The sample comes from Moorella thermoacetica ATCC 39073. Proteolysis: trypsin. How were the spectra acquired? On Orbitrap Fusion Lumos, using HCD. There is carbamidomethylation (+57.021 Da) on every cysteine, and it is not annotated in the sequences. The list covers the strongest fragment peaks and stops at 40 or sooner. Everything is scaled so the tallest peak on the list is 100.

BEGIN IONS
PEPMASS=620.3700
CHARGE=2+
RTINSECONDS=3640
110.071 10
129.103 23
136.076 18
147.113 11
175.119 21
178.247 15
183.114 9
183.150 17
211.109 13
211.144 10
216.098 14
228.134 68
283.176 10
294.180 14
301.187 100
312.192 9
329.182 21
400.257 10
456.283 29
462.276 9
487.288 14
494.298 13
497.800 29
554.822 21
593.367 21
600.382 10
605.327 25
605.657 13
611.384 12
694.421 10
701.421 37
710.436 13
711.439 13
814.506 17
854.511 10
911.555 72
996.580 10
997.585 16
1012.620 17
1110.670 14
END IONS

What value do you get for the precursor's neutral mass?
M = (m/z − 1.00728) × 2 = 1238.725 Da.

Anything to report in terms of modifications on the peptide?
No, nothing to report.

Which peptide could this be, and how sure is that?
INTPITISVPGK
Probability correct: 0.99

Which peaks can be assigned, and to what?
129.103 y1-H2O+ | 147.113 y1+ | 183.150 int(PI-CO) | 211.109 b2-NH3+ | 211.144 int(PI) | 216.098 int(NT) | 228.134 b2+ | 283.176 y3-H2O+ | 294.180 int(TPI-H2O) | 301.187 y3+ | 312.192 int(TPI) | 329.182 b3+ | 400.257 y4+ | 456.283 y9++ | 487.288 y5+ | 497.800 y10-H2O++ | 554.822 y11-H2O++ | 701.421 y7+ | 814.506 y8+ | 911.555 y9+

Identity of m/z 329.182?
m/z 329.182 is identified as b3+, representing the first 3 residues (INT), charge 1+.

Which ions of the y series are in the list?
y1, y3, y4, y5, y7, y8 and y9.

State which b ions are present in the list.
b2 and b3.